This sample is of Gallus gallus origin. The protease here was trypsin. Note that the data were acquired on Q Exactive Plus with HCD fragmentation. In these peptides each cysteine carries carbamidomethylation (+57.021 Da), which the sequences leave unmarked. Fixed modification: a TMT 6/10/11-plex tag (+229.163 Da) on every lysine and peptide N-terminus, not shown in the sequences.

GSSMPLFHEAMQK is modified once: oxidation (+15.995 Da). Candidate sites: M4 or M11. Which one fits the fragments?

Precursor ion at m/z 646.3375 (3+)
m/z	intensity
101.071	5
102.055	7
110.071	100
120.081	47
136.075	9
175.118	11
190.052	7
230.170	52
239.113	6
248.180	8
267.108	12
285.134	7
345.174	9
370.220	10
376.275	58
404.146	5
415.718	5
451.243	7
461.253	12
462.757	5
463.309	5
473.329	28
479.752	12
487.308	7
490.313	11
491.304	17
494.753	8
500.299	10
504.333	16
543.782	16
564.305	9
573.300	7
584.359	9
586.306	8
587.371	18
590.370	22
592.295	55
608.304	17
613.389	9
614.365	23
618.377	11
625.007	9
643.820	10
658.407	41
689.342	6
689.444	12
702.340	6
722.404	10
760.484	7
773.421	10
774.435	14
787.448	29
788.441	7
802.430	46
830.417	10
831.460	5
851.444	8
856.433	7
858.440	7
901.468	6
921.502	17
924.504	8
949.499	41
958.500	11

M11 accounts for b4 at 592.295, b6 at 802.430 and b7 at 949.499, which M4 cannot do. The modification is located at M11, i.e. GSSMPLFHEAM(ox)QK.

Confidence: 99%
Peak assignments: immonium H at 110.071, y1 at 376.275, b4 at 592.295, cleaved tag at 230.170, immonium F at 120.081, b6 at 802.430, b7 at 949.499, y4-CH4SO at 658.407, y5-CH4SO at 787.448, y3-CH4SO at 587.371, b9++ at 608.304, a7 at 921.502, y2 at 504.333, b8++ at 543.782, a6 at 774.435, b3 at 461.253, internal HE at 267.108, y4 at 722.404, b10++ at 643.820, prec-CH4SO+++ at 625.007, y5 at 851.444, y6-CH4SO at 924.504, y6++ at 494.753, immonium E at 102.055, internal FH at 285.134, y2-NH3 at 487.308, b5 at 689.342, internal HE-CO at 239.113, immonium Q at 101.071, y6-CH4SO++ at 462.757